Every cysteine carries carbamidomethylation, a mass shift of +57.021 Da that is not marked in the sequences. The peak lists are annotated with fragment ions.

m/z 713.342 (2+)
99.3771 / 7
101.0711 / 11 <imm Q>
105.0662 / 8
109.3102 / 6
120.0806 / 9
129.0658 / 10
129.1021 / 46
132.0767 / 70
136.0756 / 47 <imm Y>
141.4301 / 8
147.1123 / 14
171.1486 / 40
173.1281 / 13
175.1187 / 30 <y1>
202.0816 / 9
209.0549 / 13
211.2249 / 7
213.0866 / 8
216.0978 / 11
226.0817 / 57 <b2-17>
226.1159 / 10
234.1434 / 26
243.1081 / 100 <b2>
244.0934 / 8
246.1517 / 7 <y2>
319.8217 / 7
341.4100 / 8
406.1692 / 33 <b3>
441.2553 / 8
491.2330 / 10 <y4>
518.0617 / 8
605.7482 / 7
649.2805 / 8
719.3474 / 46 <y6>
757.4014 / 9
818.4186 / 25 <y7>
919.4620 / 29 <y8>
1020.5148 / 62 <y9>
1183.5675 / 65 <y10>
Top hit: NQYTTVEVNMAR
Posterior probability: 0.99
Next best: n/a
PTMs: none
Theoretical neutral mass: 1424.6718 Da
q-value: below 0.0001
Protein: Prefoldin subunit 3 (TRIADDRAFT_25500, B3RXM5)
Position in protein: 160-171
Neutral mass: 1424.669 Da
Order taken from the database: N1-Q2, E7-V8, N9-M10

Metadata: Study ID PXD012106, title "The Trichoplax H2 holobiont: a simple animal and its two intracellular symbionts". Source organism: Trichoplax sp. H2. enzyme=trypsin. The fragmentation method was HCD, and the measurements were made on Q Exactive.